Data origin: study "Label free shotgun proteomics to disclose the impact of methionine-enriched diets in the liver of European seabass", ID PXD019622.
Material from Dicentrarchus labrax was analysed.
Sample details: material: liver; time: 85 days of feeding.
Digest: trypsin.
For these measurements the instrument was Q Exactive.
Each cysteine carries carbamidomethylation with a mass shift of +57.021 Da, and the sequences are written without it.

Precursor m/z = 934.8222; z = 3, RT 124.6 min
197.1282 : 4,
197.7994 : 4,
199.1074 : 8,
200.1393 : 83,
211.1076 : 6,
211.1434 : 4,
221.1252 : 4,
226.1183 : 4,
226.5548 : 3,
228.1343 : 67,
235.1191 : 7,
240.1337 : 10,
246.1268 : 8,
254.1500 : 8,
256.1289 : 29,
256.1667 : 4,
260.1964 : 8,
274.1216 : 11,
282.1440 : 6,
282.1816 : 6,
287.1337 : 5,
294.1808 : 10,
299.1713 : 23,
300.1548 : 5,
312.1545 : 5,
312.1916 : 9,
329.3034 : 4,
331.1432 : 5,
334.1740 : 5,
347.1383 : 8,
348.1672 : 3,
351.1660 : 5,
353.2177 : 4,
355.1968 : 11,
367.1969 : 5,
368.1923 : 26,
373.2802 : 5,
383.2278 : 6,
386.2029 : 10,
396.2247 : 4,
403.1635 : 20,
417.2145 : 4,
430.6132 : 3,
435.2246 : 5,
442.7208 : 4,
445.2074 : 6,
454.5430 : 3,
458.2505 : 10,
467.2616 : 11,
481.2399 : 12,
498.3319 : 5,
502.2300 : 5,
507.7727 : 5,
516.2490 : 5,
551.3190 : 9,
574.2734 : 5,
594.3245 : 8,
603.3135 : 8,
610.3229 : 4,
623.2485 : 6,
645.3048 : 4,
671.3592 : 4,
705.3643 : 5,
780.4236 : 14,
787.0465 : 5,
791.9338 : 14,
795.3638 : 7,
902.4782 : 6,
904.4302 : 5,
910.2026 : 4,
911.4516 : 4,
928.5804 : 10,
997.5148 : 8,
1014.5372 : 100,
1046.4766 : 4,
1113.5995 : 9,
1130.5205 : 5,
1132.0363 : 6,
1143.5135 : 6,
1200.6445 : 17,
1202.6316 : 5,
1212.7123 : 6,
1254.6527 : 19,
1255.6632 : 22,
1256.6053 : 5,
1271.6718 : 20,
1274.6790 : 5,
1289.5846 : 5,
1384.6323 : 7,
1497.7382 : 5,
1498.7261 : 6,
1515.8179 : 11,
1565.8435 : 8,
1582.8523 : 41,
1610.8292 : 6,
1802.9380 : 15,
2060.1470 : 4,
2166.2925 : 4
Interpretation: NIASVCLEIGYPTLASVPHSVINGYK
Estimated probability: 0.99
Alternatives: -
Modifications: only the fixed ones; Elemental formula: C126H200N32O38S; Intensity explained: 67%; Cleavages seen: 14 of 25; Precursor neutral mass: 2801.445 Da; Order not shown by the fragments: N1-I2, V5-C6, L7-I9, G10-Y11, P12-L14, P18-H19, S20-V21, G24-K26
Peak assignments: 197.1282 is int VP; 199.1074 is int PT; 200.1393 is a2; 211.1076 is b2-NH3; 228.1343 is b2; 235.1191 is int PH; 246.1268 is int CL-CO; 274.1216 is int CL; 282.1440 is b3-NH3; 294.1808 is int PTL-H2O; 299.1713 is b3; 300.1548 is int EIG; 312.1916 is int PTL; 334.1740 is int IGY; 347.1383 is int SVC; 355.1968 is int ASVP; 367.1969 is y3; 368.1923 is b4-H2O; 383.2278 is int PTLA; 386.2029 is b4; 403.1635 is int CLE; 467.2616 is b5-H2O; 481.2399 is y4; 502.2300 is int VCLE; 507.7727 is y9++; 516.2490 is int CLEI; 594.3245 is y5; 645.3048 is b6; 780.4236 is y7; 791.9338 is y15++; 997.5148 is y9-NH3; 1014.5372 is y9; 1113.5995 is y10; 1200.6445 is y11; 1254.6527 is y12-NH3; 1255.6632 is y12-NH3 M+1; 1271.6718 is y12; 1565.8435 is y15-NH3; 1582.8523 is y15; 1802.9380 is y17